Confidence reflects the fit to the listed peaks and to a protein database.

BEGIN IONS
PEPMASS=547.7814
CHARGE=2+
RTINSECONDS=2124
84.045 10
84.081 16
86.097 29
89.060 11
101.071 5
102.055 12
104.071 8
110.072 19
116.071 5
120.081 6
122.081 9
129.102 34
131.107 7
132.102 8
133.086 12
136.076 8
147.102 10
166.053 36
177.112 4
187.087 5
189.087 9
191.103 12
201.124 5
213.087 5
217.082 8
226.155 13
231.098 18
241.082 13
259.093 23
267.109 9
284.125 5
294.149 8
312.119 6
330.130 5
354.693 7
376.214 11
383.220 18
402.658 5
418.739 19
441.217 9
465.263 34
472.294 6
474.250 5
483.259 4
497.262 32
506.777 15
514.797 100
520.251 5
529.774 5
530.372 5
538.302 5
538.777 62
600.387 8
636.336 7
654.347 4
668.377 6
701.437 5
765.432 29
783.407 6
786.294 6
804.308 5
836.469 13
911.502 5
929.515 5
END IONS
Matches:
1) EEAPKVFKM[+15.9949] [almost certain]
Formula: C49H79N11O15S; Calculated monoisotopic mass: 1093.5478 Da; Error: +0.4 ppm; Bonds covered: 7 of 8; Protein: Complex I assembly factor TMEM126B, mitochondrial (TMEM126B, Q8IUX1); Organism: Homo sapiens; Residues whose order the peaks leave open: K5-V6
Peak identities:
- 84.045: imm. E-H2O
- 84.081: imm. K-NH3
- 102.055: a1
- 120.081: imm. F
- 166.053: y1
- 226.155: internal-PK
- 231.098: a2
- 241.082: b2-H2O
- 259.093: b2
- 294.149: y2
- 312.119: b3-H2O
- 330.130: b3
- 383.220: y6(2+)
- 418.739: y7(2+)
- 441.217: y3
- 465.263: b8(2+)
- 472.294: internal-PKVF
- 474.250: y8-H2O(2+)
- 483.259: y8(2+)
- 538.777: p-H2O(2+)
- 600.387: internal-PKVFK
- 636.336: b6-H2O
- 654.347: b6
- 668.377: y5
- 701.437: y6-CH4SO
- 765.432: y6
- 783.407: b7-H2O
- 836.469: y7
- 911.502: b8-H2O
- 929.515: b8

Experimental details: The sample analysed here came from Homo sapiens. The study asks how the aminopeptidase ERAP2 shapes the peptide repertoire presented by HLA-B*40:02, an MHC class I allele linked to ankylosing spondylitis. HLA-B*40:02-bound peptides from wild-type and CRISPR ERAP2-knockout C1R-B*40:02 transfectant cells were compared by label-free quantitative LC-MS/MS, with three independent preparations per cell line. Sample conditions: strain: HMy2.C1R transfected with HLA-B*40:02; material: B lymphoblastoid cells; extract: HLA class I-bound peptides (W6/32 immunoaffinity, acid elution). No protease was added before measurement. Instrument: Q Exactive; fragmentation: HCD.